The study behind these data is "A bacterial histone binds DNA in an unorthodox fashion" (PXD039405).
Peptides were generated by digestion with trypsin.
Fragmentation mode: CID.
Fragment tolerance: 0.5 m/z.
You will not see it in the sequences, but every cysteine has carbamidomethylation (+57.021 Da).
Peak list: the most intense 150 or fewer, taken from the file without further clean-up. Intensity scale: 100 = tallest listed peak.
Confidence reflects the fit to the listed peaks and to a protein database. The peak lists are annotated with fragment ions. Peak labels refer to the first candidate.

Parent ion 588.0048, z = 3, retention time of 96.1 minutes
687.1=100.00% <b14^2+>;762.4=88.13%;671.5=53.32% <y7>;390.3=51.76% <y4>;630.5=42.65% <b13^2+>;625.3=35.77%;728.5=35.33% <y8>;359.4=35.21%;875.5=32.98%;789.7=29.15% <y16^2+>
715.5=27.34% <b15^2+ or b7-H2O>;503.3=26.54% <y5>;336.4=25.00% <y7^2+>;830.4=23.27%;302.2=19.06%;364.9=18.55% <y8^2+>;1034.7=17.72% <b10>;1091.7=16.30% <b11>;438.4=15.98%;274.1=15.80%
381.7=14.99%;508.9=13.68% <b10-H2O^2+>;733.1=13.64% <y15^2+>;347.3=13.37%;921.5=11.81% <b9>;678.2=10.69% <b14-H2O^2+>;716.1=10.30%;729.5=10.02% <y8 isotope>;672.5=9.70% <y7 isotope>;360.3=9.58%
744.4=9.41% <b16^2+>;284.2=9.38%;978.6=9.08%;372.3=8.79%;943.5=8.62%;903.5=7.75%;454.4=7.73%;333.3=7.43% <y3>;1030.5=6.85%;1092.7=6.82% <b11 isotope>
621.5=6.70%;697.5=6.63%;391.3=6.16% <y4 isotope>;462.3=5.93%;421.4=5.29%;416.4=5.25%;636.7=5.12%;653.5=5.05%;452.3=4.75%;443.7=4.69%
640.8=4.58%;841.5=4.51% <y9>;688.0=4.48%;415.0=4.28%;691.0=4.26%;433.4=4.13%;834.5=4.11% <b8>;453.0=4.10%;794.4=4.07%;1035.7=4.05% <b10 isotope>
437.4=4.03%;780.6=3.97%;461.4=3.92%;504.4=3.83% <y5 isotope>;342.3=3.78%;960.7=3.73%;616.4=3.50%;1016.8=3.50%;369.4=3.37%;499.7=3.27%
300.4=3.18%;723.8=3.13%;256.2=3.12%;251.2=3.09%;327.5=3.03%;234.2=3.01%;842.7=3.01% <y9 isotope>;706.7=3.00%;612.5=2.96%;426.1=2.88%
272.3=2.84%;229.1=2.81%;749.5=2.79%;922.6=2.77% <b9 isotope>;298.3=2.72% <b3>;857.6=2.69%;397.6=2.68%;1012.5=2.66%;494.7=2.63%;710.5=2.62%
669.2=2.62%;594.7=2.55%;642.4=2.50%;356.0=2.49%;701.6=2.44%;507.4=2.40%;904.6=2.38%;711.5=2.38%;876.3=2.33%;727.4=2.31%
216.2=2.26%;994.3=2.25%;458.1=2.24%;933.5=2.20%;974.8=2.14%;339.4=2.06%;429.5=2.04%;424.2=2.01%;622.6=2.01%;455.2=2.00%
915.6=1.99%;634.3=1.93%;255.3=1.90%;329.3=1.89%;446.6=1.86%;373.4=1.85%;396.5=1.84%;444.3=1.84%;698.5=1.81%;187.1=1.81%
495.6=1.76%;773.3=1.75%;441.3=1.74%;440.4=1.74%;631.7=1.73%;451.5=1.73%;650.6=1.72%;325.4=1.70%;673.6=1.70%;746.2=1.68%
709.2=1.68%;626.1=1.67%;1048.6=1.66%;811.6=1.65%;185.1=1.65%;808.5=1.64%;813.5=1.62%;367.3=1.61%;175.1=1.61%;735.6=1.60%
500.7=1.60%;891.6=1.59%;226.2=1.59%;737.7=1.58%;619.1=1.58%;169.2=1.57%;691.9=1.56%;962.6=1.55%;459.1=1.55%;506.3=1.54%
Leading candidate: AIIAIHNTSLGPALGGTR
Conf.: 0.99
Modified residues: none | Monoisotopic mass: 1760.9897 Da | Precursor mass error: +1.6 ppm | Explained intensity: 47% | Bond coverage: 10 of 17 | Neutral mass: 1760.993 Da | Order not shown by the fragments: A1-I2, A4-T8, P12-A13, T17-R18